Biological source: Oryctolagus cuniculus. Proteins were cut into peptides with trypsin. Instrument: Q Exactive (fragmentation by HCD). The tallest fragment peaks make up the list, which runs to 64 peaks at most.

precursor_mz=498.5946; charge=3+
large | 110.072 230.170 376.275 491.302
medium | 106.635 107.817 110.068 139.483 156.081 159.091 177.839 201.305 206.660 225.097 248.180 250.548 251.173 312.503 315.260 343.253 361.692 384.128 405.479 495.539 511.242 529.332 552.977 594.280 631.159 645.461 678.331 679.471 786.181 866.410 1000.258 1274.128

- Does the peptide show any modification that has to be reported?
  Yes, this peptide has a TMT 6/10/11-plex tag on the N-terminus, methylthio (MMTS) blocking on C3 and a TMT 6/10/11-plex tag on K8.

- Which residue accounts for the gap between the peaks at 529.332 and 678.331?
  The step is 148.999; cysteine (C) with methylthio (MMTS) blocking has residue mass 148.997 and matches it.

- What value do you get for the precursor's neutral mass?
  Taking the proton mass 1.00728 off the m/z and then multiplying by 3 gives 1492.762 Da.

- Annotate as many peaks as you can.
  376.275,y1+ +K(tmt)
491.302,y2+ +D
343.253,b1+ +(tmt)-L
529.332,b2+ +W
678.331,b3+ +C(mmts)
866.410,b5+ +TS
315.260,a1+
225.097,int SH
110.072,H immonium
159.091,W immonium
230.170,whole tag

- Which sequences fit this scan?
    (tmt)-LWC(mmts)TSHDK(tmt) [0.99]

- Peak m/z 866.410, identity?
  You are looking at b5+ at m/z 866.410, which corresponds to the first 5 residues (LWCTS), charge 1+.

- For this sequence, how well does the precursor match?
  Calc. m/z 498.5930, error +3.2 ppm.